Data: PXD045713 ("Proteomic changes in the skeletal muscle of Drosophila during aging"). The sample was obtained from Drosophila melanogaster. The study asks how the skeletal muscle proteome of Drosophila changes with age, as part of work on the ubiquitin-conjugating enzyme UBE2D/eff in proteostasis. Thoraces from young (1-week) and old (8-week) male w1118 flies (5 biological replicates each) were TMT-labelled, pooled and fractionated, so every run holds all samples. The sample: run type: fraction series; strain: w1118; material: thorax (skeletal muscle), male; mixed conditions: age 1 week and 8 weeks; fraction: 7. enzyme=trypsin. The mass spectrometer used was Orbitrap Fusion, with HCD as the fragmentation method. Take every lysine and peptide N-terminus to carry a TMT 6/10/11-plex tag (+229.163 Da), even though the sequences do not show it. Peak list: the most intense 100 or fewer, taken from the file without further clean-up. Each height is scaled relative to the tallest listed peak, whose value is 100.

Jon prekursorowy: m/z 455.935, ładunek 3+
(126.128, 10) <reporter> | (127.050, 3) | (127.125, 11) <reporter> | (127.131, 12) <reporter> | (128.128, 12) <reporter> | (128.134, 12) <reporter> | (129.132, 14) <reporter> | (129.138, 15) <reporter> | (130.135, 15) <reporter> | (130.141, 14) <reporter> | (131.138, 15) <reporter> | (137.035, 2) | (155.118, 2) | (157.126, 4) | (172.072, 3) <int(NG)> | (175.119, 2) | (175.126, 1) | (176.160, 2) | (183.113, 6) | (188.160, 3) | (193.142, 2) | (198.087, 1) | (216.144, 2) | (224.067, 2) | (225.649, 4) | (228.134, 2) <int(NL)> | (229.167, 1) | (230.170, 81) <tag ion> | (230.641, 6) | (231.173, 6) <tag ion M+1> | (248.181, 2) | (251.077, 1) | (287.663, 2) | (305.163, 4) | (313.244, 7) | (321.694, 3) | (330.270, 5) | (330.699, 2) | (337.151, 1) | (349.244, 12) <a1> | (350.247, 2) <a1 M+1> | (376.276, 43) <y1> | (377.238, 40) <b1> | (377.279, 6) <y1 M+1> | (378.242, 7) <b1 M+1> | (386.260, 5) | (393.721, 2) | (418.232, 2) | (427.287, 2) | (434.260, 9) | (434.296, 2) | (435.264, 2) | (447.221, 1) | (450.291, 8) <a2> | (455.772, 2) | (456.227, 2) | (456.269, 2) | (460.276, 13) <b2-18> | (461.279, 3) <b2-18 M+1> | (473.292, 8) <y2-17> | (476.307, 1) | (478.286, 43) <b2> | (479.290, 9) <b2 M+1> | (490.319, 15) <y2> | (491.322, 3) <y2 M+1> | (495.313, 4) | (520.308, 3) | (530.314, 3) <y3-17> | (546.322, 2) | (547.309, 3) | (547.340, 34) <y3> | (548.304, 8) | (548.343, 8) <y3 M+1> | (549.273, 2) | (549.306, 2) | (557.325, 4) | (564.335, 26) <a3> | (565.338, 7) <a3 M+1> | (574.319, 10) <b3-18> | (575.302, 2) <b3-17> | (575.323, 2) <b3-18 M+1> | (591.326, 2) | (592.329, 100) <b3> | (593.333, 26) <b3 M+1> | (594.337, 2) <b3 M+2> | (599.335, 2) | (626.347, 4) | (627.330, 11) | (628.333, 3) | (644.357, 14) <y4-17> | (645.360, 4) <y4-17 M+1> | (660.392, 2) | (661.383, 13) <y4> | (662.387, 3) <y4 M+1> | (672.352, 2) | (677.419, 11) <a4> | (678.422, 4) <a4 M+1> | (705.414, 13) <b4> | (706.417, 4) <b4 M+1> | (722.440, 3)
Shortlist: {"FTNLNGNK": "firm, 99%"}
Modified residues: only the fixed ones | Monoisotopic mass: 1364.7818 Da | Explained intensity: 82% | Protein's organism: Drosophila melanogaster | Observed mass: 1364.783 Da